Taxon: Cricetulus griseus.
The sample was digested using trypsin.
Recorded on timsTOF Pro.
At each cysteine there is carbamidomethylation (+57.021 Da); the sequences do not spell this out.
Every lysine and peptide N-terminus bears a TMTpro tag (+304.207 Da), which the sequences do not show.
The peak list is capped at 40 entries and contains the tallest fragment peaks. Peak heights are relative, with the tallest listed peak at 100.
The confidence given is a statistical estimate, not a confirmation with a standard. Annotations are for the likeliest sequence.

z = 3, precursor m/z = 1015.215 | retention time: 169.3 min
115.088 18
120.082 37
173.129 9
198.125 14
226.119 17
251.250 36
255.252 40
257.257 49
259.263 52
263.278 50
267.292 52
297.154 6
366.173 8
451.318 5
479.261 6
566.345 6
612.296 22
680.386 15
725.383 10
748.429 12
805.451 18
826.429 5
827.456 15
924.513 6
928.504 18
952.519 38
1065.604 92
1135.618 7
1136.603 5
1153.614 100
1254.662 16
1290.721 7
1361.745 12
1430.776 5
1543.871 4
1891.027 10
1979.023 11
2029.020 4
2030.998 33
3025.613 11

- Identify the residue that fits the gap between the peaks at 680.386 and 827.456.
  Difference 147.070, in line with phenylalanine (F) (residue mass 147.068).

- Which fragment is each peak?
  y1 +K = 451.32, y2 +D = 566.35, y3 +N = 680.39, y4 +F = 827.46, y5 +T = 928.50, y7 +PQ = 1153.61, y8 +T = 1254.66, y15 = 1979.02, b4 = 748.43, b5 +G = 805.45, b6 +F = 952.52, b7 +L = 1065.60, b9 +PQ = 1290.72, b10 +A = 1361.75, b15 = 1891.03, b11-H2O = 1430.78, int. PQ-CO = 198.13, int. PQ = 226.12, int. PQA = 297.15, int. PQASID = 612.30, immonium F = 120.08

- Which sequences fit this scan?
  SWGLGFLPQASIDLTPQTFNDK
Certainty: high, 99%

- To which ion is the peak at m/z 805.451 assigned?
  The signal at m/z 805.451 corresponds to b5, namely the first 5 residues (SWGLG), charge 1+.

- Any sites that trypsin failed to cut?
  Missed sites: 0.

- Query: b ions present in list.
  b4, b5, b6, b7, b9, b10 and b15.